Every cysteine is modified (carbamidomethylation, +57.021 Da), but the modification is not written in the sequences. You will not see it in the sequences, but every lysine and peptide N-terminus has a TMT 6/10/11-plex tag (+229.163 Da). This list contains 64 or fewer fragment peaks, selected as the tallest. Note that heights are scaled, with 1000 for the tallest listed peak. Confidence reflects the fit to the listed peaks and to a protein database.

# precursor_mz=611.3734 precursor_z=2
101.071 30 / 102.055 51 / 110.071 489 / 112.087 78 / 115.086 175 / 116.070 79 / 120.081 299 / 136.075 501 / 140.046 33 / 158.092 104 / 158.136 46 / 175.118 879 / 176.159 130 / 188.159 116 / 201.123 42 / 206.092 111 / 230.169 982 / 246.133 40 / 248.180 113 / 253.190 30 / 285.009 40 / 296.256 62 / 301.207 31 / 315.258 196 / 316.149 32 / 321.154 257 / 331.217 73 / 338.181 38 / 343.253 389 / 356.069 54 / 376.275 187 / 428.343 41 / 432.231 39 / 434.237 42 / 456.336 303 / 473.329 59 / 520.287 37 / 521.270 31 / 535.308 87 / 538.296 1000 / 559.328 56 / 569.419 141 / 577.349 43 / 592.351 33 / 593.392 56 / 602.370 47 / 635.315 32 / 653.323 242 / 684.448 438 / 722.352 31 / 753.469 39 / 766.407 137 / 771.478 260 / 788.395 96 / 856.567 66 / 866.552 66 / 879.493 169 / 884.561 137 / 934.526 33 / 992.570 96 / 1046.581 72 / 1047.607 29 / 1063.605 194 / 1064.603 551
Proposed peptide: LIIN[Deamidated]SLYR, confident, 99%
PTMs: deamidation on N4 | Molecular formula: C54[13C]4H97N12[15N]O15 | Precursor error: -0.7 ppm | Matched intensity: 65% | Bonds covered: 7 of 7 | Species: Nematostella vectensis | Order not fixed by the main ion series: none
Peak annotations:
101.071 30 ? / 102.055 51 ? / 110.071 489 ? / 112.087 78 Imm-R-NH3 / 115.086 175 ? / 116.070 79 ? / 120.081 299 ? / 136.075 501 Imm-Y / 140.046 33 ? / 158.092 104 y1-NH3+ / 158.136 46 ? / 175.118 879 y1+ / 176.159 130 ? / 188.159 116 ? / 201.123 42 internal SL / 206.092 111 ? / 230.169 982 tag ion / 246.133 40 ? / 248.180 113 ? / 253.190 30 ? / 285.009 40 ? / 296.256 62 ? / 301.207 31 ? / 315.258 196 a1+ / 316.149 32 internal IN[Deamidated]S / 321.154 257 y2-NH3+ / 331.217 73 ? / 338.181 38 y2+ / 343.253 389 b1+ / 356.069 54 ? / 376.275 187 ? / 428.343 41 a2+ / 432.231 39 ? / 434.237 42 y3-NH3+ / 456.336 303 b2+ / 473.329 59 ? / 520.287 37 y4-H2O+ / 521.270 31 y4-NH3+ / 535.308 87 ? / 538.296 1000 y4+ / 559.328 56 ? / 569.419 141 b3+ / 577.349 43 ? / 592.351 33 ? / 593.392 56 ? / 602.370 47 precursor-H2O++ / 635.315 32 y5-H2O+ / 653.323 242 y5+ / 684.448 438 b4+ / 722.352 31 ? / 753.469 39 b5-H2O+ / 766.407 137 y6+ / 771.478 260 b5+ / 788.395 96 ? / 856.567 66 a6+ / 866.552 66 b6-H2O+ / 879.493 169 y7+ / 884.561 137 b6+ / 934.526 33 ? / 992.570 96 ? / 1046.581 72 ? / 1047.607 29 ? / 1063.605 194 ? / 1064.603 551 ?

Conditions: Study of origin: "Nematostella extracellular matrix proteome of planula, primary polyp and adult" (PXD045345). The material is from Nematostella vectensis. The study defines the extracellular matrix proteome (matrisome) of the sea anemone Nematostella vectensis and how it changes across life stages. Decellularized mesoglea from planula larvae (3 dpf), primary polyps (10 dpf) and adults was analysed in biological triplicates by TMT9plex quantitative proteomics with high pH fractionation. Sample conditions: material: decellularized mesoglea (extracellular matrix). Cleaved with trypsin. The data come from Q Exactive.